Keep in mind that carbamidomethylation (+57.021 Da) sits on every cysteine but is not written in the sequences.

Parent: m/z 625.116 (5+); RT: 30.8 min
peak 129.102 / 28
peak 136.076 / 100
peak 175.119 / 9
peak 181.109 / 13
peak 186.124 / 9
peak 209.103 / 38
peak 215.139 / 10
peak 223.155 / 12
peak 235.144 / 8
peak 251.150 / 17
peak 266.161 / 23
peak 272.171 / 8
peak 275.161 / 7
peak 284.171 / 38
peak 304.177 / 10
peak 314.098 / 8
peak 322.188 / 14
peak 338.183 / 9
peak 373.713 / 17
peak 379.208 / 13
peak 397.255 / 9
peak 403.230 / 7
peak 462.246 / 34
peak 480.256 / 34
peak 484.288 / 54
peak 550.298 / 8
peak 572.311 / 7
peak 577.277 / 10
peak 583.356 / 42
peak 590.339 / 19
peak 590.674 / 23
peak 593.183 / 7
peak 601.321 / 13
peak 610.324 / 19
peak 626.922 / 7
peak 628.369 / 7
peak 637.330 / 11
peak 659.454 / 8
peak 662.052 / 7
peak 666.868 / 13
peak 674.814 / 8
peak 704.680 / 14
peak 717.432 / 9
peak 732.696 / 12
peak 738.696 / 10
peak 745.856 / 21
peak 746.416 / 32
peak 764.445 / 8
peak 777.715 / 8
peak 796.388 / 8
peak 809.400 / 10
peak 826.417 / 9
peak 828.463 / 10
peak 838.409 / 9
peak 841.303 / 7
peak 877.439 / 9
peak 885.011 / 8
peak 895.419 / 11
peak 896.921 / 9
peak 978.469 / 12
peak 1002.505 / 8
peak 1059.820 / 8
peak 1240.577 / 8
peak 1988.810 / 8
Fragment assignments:
- 284.171: y2 +HK
- 397.255: y3 +L
- 484.288: y4 +S
- 583.356: y5 +V
- 746.416: y6 +Y
- 373.713: y6++
- 1240.577: y10
- 895.419: y14++
- 209.103: b2 +HA
- 322.188: b3 +I
- 379.208: b4 +G
- 480.256: b5 +T
- 978.469: b10
- 610.324: b12++ +KL
- 666.868: b13++ +I
- 877.439: b16++ +YEE
- 704.680: b19+++ +KDD
- 129.102: y1-H2O
- 266.161: y2-H2O
- 304.177: b3-H2O
- 462.246: b5-H2O
- 601.321: b12-H2O++
- 181.109: a2
- 223.155: LH-CO internal
- 251.150: LH internal
- 338.183: SLH internal
- 136.076: imm(Y)
Leading candidate: HAIGTPASQDKLIYEEKDDTYYVSLHK (prob. 99%)
Elemental formula: C140H213N35O46 | Bonds covered: 15 of 26 | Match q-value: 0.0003 | From protein: Protease 2 (ptrB, P24555) | Taxon: Escherichia coli | Precursor neutral mass: 3120.544 Da

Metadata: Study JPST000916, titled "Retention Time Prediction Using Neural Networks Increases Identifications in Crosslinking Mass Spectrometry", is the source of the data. Origin (species): Escherichia coli. Recorded for this sample: material: Fanconi anaemia monoubiquitin ligase complex; extract: SCX fractionation; fraction: SCX 25 to 28. The proteins underwent trypsin digestion. Tandem mass spectra were obtained on Q Exactive.